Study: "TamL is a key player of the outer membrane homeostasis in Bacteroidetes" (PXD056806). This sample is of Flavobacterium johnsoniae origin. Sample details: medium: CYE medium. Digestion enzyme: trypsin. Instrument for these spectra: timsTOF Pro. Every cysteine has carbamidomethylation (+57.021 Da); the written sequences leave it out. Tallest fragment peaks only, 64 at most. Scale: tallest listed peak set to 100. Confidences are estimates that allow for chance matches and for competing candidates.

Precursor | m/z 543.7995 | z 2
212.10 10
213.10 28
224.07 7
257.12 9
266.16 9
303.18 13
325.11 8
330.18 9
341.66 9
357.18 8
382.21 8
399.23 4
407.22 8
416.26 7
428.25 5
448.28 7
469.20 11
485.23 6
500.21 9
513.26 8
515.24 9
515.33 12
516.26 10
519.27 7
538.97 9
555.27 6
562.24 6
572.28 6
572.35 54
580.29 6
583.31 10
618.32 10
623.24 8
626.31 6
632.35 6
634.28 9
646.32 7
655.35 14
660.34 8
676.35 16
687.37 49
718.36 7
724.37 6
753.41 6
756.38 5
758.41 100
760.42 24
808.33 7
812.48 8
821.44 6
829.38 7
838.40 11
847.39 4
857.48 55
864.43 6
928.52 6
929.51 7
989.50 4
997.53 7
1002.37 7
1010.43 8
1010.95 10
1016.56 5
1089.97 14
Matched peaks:
y7	758.41
y8	857.48
y5	572.35
y6	687.37
y2	303.18
y4	515.33
b3-18	212.10
b6	515.24
b5-18	382.21
y10-18	997.53
y3	416.26
y9	928.52
y3-17	399.23
Shortlist:
1. ASAVADGVLQR: near certain
Mods: none
Cleavages seen: 8 of 10
Protein: Tryptophan--tRNA ligase (SAMN05444388_108169, A0A1M6PQD6)
Position in protein: 305-315
Protein's organism: Flavobacterium johnsoniae
Measured neutral mass: 1085.584 Da
Order taken from the database: A1-S2, Q10-R11